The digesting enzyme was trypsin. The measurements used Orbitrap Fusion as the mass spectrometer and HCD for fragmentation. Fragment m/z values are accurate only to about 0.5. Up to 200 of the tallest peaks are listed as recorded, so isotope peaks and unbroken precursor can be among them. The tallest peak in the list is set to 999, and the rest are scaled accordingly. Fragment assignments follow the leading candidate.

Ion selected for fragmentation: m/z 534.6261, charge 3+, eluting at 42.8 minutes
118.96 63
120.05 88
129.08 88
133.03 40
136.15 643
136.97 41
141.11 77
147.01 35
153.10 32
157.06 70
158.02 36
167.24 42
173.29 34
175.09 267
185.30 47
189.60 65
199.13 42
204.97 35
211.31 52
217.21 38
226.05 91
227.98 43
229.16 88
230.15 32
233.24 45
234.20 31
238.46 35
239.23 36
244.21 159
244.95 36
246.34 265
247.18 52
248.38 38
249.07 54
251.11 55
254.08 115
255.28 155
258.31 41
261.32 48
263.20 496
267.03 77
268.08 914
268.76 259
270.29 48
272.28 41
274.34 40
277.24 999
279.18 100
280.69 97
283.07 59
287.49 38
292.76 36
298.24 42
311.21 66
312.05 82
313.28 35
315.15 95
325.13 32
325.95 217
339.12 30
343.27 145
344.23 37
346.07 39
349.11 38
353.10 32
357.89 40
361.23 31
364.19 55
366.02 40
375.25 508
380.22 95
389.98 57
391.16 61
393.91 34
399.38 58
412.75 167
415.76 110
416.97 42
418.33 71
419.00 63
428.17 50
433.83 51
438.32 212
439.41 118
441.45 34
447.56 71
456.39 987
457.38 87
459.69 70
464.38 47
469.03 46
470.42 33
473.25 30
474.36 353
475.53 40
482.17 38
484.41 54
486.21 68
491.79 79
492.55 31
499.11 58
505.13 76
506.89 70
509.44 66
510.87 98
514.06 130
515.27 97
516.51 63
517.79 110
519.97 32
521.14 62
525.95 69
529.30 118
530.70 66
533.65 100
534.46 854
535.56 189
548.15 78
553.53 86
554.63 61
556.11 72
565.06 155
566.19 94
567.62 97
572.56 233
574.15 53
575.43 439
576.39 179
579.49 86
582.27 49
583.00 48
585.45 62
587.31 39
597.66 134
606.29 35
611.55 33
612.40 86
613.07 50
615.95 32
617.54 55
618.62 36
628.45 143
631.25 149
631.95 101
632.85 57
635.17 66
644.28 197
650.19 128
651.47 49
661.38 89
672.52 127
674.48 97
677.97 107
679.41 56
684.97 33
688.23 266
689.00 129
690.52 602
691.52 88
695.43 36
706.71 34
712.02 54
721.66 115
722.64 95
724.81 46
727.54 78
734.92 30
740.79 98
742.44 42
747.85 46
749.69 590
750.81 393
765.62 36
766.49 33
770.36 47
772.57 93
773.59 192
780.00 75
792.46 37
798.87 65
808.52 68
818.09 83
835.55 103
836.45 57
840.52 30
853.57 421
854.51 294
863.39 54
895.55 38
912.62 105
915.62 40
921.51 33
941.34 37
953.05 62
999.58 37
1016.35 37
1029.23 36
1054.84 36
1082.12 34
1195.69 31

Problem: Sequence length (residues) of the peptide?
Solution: Residues: 14.

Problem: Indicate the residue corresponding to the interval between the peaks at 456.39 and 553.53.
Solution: Gap of 97.14 observed, consistent with residue mass 97.05 for proline (P).

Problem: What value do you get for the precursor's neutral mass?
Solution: Subtract 1.00728 from the m/z and multiply the result by 3: 1600.856 Da.

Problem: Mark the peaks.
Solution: {"129.08": "a1 or b2++", "136.15": "imm. Y", "175.09": "y1", "277.24": "b5++", "325.95": "b6++", "375.25": "y3", "438.32": "b4-H2O", "456.39": "b4", "457.38": "b4 isotope", "474.36": "y4", "475.53": "y4 isotope", "553.53": "b5", "565.06": "b10++ or y10-H2O++", "575.43": "y5", "576.39": "y5 isotope", "650.19": "b12++", "672.52": "y6-H2O", "690.52": "y6", "691.52": "y6 isotope", "749.69": "b7", "853.57": "y7", "854.51": "y7 isotope", "912.62": "b8"}

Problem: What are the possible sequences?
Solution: RVVTPPVYDTVAER
Est. probability: 99%